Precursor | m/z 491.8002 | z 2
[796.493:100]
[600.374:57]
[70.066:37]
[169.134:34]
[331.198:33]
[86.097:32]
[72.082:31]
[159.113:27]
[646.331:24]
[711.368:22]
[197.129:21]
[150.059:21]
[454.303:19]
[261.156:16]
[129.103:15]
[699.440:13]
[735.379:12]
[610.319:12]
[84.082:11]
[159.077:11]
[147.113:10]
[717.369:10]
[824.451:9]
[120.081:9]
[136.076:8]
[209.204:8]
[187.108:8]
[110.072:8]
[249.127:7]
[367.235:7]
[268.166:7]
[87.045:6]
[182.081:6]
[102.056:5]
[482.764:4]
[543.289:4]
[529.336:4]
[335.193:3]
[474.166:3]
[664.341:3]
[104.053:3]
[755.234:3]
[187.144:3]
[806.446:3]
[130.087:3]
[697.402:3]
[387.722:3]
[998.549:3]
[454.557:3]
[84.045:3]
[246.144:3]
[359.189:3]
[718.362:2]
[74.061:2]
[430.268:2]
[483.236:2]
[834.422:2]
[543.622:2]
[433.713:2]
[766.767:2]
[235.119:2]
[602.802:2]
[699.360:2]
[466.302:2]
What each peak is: {"y1 +K": 147.113, "y3 +PS": 331.198, "y4 +V": 430.268, "y5 +V": 529.336, "y6 +A": 600.374, "y7 +V": 699.440, "y8 +P": 796.493, "b2 +SV": 187.108, "y1-18": 129.103, "y1-17": 130.087, "a2": 159.113, "internal-VP-28": 169.134, "internal-VP": 197.129, "internal-PVA": 268.166, "internal-VPVA": 367.235, "internal-PVAVV": 466.302, "imm. P": 70.066, "imm. V": 72.082, "imm. K-17": 84.082}
Candidate: SVPVAVVPSK 99%
PTMs: none
Formula: C45H79N11O13
Precursor mass error: -0.0 ppm
Matched intensity: 57%
Protein's organism: Homo sapiens
Order taken from the database: S1-V2, P8-S9

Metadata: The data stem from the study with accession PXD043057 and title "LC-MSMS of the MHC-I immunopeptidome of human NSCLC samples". Organism(s): Homo sapiens. Proteogenomic study of the MHC class I immunopeptidome of primary non-small cell lung cancer tumors, using sample-specific RNA-seq databases to identify MHC I-associated peptides and classify them as mutated or unmutated tumor antigens. All runs are tumor samples from individual patients, some injected twice, with no treatment or control groups. Experimental condition: material: lung tumor tissue; clinical group: non-small cell lung carcinoma; extract: MHC class I immunoprecipitation (W6/32), eluted peptides. Protease digestion: not performed. Analysis was carried out on orbitrap.